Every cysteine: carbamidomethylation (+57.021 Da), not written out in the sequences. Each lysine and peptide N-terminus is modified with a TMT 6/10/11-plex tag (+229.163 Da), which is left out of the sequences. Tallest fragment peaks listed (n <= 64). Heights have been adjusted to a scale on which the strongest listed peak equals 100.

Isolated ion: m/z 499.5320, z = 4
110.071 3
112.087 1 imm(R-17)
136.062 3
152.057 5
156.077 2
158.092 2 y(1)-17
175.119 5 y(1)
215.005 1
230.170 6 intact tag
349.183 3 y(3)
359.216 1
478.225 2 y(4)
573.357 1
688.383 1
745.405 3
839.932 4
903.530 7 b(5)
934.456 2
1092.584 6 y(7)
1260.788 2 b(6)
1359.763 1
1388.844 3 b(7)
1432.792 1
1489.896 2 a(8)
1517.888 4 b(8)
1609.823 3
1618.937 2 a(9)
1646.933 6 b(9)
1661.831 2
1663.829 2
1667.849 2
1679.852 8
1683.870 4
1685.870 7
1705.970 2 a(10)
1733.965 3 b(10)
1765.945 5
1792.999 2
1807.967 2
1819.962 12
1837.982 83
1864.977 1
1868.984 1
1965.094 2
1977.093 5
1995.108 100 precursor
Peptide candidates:
1. GGKSDKQEESSR [strong]
Modified residues: only the fixed ones; Formula: C74[13C]12H146N21[15N]3O29; Monoisotopic mass: 1994.1001 Da; Mass error: -0.6 ppm; Matched intensity: 48%; Bond coverage: 7 of 11; Protein match: Supervillin (SVIL, O95425); Location: 150-161; Taxon: Homo sapiens; Precursor neutral mass: 1994.099 Da; Order taken from the database: G1-D5

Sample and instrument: The material is from Homo sapiens. Enzymatic digestion was performed using trypsin. Tandem mass spectra were obtained on Q Exactive HF-X. The peak lists were processed by MaxQuant, which moves fragments of known charge to their 1+ m/z.